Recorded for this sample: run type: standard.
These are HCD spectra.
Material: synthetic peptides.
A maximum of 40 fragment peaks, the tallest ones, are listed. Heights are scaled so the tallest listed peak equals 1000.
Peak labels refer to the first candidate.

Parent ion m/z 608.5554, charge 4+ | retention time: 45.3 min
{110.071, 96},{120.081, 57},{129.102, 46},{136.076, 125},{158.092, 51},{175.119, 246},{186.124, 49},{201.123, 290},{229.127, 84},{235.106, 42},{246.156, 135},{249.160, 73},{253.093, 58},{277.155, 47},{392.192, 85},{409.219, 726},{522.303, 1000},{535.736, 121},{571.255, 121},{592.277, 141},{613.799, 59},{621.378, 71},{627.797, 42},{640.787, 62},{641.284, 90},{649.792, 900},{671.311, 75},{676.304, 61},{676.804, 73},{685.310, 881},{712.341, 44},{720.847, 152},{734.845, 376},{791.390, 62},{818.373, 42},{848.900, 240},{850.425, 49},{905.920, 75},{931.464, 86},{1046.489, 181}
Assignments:
| m/z | ion |
|---|---|
| 522.303 | y4 |
| 649.792 | b11++ |
| 685.310 | b12++ |
| 409.219 | y3 |
| 734.845 | b13++ |
| 201.123 | a2 |
| 175.119 | y1 |
| 848.900 | b15++ |
| 1046.489 | b9 |
| 592.277 | b10++ |
| 246.156 | y2 |
| 136.076 | Y immonium |
| 110.071 | H immonium |
| 641.284 | b11-NH3++ |
| 931.464 | b8 |
| 392.192 | y3-NH3 |
| 229.127 | y2-NH3 |
| 905.920 | b16++ |
| 676.804 | b12-H2O++ isotope |
| 249.160 | internal LY-CO |
| 640.787 | b11-H2O++ |
| 791.390 | b14++ |
| 676.304 | b12-H2O++ |
| 253.093 | internal DH |
| 120.081 | F immonium |
| 158.092 | y1-NH3 |
| 277.155 | internal LY |
| 235.106 | internal YA |
Candidate peptides:
* DIADRFNVDHDAVLDNVLYAR - confident, 99%
Modified residues: none | Explained intensity: 88% | Backbone bonds with an ion: 13 of 20